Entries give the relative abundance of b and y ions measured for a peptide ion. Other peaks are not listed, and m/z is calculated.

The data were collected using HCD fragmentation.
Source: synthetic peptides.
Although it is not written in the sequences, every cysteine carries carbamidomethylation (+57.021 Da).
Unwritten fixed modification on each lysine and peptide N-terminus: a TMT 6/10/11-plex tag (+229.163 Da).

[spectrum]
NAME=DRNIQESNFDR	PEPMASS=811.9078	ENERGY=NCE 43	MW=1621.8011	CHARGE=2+
#	mz	Height (%)	ion
1	175.12	100.0	y1+
2	290.15	5.0	y2+
3	345.20	23.0	b1+
4	428.75	7.0	b5++
5	437.21	6.0	y3+
6	493.27	5.0	b6++
7	501.30	8.0	b2+
8	536.78	5.0	b7++
9	593.80	8.0	b8++
10	615.34	4.0	b3+
11	638.29	12.0	y5+
12	639.81	7.0	y10++
13	724.85	6.0	b10++
14	895.39	4.0	y7+
15	1122.52	5.0	y9+
16	1186.60	5.0	b8+

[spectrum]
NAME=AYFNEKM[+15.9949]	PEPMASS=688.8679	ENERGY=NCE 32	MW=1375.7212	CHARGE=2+
#	mz	Height (%)	ion
1	301.21	100.0	b1+
2	464.27	50.0	b2+
3	606.34	100.0	b6++
4	611.34	50.0	b3+
5	854.42	25.0	b5+
6	1076.53	25.0	y6+

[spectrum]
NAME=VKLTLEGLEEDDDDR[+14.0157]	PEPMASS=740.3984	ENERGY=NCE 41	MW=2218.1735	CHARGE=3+
#	mz	Height (%)	ion
1	189.13	100.0	y1+
2	304.16	81.0	y2+
3	329.24	13.0	b1+
4	343.75	16.0	b2++
5	400.29	14.0	b3++
6	419.19	23.0	y3+
7	450.82	37.0	b4++
8	507.36	21.0	b5++
9	534.22	19.0	y4+
10	571.88	24.0	b6++
11	600.39	42.0	b7++
12	649.24	7.0	y5+
13	656.93	9.0	b8++
14	686.50	4.0	b2+
15	721.46	7.0	b9++
16	778.28	9.0	y6+
17	843.49	5.0	b11++
18	900.63	4.0	b4+
19	907.33	7.0	y7+
20	1077.43	12.0	y9+
21	1199.78	5.0	b7+
22	1206.48	5.0	y10+

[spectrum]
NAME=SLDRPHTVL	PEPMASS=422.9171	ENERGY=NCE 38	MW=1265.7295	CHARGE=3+
#	mz	Height (%)	ion
1	132.10	16.0	y1+
2	231.17	5.0	y2+
3	317.20	7.0	b1+
4	351.21	23.0	b4++
5	399.74	28.0	b5++
6	430.29	7.0	b2+
7	468.27	100.0	b6++
8	469.28	8.0	y4+
9	518.79	13.0	b7++
10	545.31	27.0	b3+
11	568.32	2.0	b8++
12	701.41	4.0	b4+
13	798.47	3.0	b5+

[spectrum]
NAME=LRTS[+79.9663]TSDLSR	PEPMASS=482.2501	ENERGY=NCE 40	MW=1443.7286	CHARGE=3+
#	mz	Height (%)	ion
1	175.12	100.0	y1+
2	250.18	23.0	b2++
3	262.15	18.0	y2+
4	300.71	5.0	b3++
5	343.25	12.0	b1+
6	375.24	65.0	y3+
7	490.26	24.0	y4+
8	535.76	4.0	b7++
9	577.29	31.0	y5+
10	678.34	14.0	y6+